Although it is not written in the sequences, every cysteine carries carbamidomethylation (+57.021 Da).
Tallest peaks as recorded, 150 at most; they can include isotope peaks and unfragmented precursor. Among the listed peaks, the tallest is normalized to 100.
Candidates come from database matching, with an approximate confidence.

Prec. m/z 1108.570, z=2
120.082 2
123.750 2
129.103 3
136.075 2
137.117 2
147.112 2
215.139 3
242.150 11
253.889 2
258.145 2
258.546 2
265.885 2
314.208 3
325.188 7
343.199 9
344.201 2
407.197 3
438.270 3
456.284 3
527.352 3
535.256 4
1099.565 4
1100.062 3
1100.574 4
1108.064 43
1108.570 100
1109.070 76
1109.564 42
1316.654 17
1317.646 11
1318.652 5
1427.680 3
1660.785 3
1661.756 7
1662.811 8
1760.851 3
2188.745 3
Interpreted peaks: y1 +K = 147.112; y3 +ME = 407.197; y4 +Q = 535.256; y11 = 1316.654; y14 +SEQ = 1660.785; b2 +LQ = 242.150; b3 +T = 343.199; b4 +L = 456.284; y1-H2O = 129.103; y2-H2O = 258.145; y12-NH3 = 1427.680; b3-H2O = 325.188; b4-H2O = 438.270; parent-NH3²⁺ = 1099.565; parent²⁺ = 1108.064; int. TL = 215.139; int. TLV = 314.208; b3 M+1 = 344.201; parent-NH3²⁺ M+1 = 1100.062; parent-NH3²⁺ M+2 = 1100.574; parent²⁺ M+1 = 1108.570; parent²⁺ M+2 = 1109.070; parent²⁺ M+3 = 1109.564; y11 M+1 = 1317.646; y11 M+2 = 1318.652
Candidates:
1) LQTLVSEQPNKDVVEQMEK as its M+1 isotope (prob. 90%)
PTMs: none; Elemental formula: C94H159N25O34S; Bonds covered: 8 of 18; Protein match: Kinectin (KTN1, Q86UP2); Organism: Homo sapiens; Observed mass: 2215.125 Da (M+1 peak); Stretches of unproven order: L1-Q2, S6-Q8, P9-E15, M17-E18

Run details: The analysed material came from Homo sapiens. Enzymatic digestion was performed using trypsin. Fragmentation by HCD.